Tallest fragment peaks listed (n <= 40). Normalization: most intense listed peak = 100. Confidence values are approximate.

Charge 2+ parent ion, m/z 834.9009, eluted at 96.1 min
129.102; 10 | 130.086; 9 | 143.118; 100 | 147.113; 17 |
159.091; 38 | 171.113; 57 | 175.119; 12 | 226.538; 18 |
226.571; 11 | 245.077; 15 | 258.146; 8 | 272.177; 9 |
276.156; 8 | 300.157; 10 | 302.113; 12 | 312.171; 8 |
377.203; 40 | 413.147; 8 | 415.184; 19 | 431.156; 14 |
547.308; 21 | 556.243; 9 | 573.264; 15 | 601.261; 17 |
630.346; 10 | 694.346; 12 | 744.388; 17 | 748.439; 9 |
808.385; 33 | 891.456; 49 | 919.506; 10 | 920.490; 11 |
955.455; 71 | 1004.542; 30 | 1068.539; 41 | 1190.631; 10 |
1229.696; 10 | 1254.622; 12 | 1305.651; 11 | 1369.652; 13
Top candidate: GIEDWLFNM(+15.99)GITEK, tentative, 50%; GIEDWLFNM(+15.99)GLTEK, tentative, 50%
Leucine and isoleucine cannot be told apart here.
Neutral mass: 1667.787 Da
Peaks accounted for under the best match: 143.118 = a2 | 955.455 = y8 | 171.113 = b2 | 891.456 = y8-CH4SO | 1068.539 = y9 | 377.203 = y3 | 159.091 = Imm-W | 808.385 = y7 | 1004.542 = y9-CH4SO | 547.308 = y5 | 415.184 = b4 | 147.113 = y1 | 601.261 = b5 | 744.388 = y7-CH4SO | 573.264 = a5 | 245.077 = internal ED | 431.156 = internal EDW | 1369.652 = y11 | 694.346 = y6 | 1254.622 = y10 | 302.113 = internal DW | 1305.651 = y11-CH4SO | 300.157 = b3 | 630.346 = y6-CH4SO | 129.102 = y1-H2O | 130.086 = y1-NH3 | 413.147 = internal EDW-H2O | 258.146 = y2-H2O | 276.156 = y2

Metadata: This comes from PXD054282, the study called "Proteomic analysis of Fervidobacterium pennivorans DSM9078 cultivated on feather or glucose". Species sampled: Fervidobacterium pennivorans DSM 9078. Recorded for this sample: strain: DSM 9078; genome: CP003260. The proteins were cleaved with trypsin. Instrument | Orbitrap Exploris 480.